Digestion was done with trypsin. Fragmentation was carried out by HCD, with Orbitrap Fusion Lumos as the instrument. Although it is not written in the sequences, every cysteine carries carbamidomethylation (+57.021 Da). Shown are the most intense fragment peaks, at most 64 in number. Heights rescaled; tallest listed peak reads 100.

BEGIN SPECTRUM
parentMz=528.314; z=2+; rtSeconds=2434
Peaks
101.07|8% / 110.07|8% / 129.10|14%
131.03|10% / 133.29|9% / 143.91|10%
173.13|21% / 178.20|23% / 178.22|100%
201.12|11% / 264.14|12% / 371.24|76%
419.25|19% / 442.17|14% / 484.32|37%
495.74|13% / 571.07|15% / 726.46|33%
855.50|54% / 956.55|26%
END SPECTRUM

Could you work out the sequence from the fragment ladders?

Since the precursor at m/z 528.314 has charge 2+, its neutral mass is 1054.613 Da.

Reading from the C-terminal end, the y series starts at water plus a proton (19.018):
y? 371.24: +352.22 = residues not identified by this step
y? 484.32: +113.08 = L/I
y? 726.46: +242.14 = a mass that would fit E + L/I, or K + N
y? 855.50: +129.04 = E
y? 956.55: +101.05 = T
MH+ minus the last y ion: 99.07 = V

These steps get as far as VTE[242.14]L[352.22], leaving the gaps open. Any L could be I.

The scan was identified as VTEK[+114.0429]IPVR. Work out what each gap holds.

- K[+114.0429]: calculated 242.138, observed 242.14
- PVR: calculated 352.222, observed 352.22
The peptide's calculated mass is 1054.613 Da.

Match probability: 99%
Identified fragments: 173.13 a2 | 201.12 b2 | 371.24 y3 | 419.25 y6-H2O++ | 484.32 y4 | 726.46 y5 | 855.50 y6 | 956.55 y7